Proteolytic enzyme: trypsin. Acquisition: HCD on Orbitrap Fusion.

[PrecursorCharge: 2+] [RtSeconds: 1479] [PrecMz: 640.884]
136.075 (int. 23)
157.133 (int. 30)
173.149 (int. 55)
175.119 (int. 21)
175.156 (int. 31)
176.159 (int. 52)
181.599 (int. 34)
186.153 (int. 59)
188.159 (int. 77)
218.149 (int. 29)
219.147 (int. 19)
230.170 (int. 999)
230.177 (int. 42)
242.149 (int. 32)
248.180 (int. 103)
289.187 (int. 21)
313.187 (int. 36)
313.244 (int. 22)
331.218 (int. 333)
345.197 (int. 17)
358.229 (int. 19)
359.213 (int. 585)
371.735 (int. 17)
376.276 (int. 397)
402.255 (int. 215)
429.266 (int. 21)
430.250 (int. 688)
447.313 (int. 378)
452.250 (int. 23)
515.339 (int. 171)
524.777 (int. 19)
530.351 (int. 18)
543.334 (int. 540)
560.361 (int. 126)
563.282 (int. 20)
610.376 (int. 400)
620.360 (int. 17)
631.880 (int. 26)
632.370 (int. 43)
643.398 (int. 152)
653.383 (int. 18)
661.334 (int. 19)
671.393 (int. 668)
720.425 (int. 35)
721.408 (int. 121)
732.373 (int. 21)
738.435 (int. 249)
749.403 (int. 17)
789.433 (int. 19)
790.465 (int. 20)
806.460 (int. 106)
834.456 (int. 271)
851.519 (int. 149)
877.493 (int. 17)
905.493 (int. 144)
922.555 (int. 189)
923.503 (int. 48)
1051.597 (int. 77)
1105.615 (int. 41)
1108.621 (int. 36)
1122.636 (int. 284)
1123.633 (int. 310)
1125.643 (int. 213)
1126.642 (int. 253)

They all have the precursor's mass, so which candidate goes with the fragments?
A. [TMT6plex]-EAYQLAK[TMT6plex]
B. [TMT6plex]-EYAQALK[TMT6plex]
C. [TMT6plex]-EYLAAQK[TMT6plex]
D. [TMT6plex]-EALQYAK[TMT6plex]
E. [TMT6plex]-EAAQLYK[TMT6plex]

D, namely [TMT6plex]-EALQYAK[TMT6plex]. Matched b and y ions by option: 8 for A, 4 for B, 4 for C, 12 for D and 6 for E.

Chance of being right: 99%
Peak labels: 136.075: immonium Y, 230.170: cleaved tag, 242.149: int(LQ), 313.187: int(ALQ), 331.218: a(1), 359.213: b(1), 376.276: y(1), 402.255: a(2), 430.250: b(2), 447.313: y(2), 515.339: a(3), 543.334: b(3), 610.376: y(3), 631.880: parent-18(2+), 632.370: parent-17(2+), 643.398: a(4), 653.383: b(4)-18, 671.393: b(4), 720.425: y(4)-18, 721.408: y(4)-17, 738.435: y(4), 806.460: a(5), 834.456: b(5), 851.519: y(5), 877.493: a(6), 905.493: b(6), 922.555: y(6)